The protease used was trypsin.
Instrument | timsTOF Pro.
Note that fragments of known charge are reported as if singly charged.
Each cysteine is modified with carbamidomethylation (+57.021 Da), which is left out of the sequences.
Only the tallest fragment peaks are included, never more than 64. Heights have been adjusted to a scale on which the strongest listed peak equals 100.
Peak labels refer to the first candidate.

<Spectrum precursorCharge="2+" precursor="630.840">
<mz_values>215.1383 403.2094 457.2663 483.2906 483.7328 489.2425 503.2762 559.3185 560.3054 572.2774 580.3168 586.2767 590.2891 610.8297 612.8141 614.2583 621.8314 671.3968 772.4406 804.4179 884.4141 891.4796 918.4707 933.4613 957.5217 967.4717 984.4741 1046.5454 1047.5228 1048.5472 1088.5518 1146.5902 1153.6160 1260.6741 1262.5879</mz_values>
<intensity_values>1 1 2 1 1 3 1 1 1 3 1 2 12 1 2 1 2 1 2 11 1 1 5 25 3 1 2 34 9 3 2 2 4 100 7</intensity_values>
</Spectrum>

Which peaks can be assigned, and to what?
215.1383 -> b2 | 457.2663 -> b4 | 489.2425 -> y4 | 572.2774 -> y5-H2O | 580.3168 -> y9²⁺ | 590.2891 -> y5 | 621.8314 -> precursor-H2O²⁺ | 671.3968 -> b5 | 772.4406 -> b6 | 804.4179 -> y6 | 933.4613 -> y7 | 957.5217 -> b8 | 1046.5454 -> y8 | 1260.6741 -> precursor

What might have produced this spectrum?
TLIEK[hydroxyisobutyryl]TNAER [0.90]

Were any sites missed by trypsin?
No missed cleavages.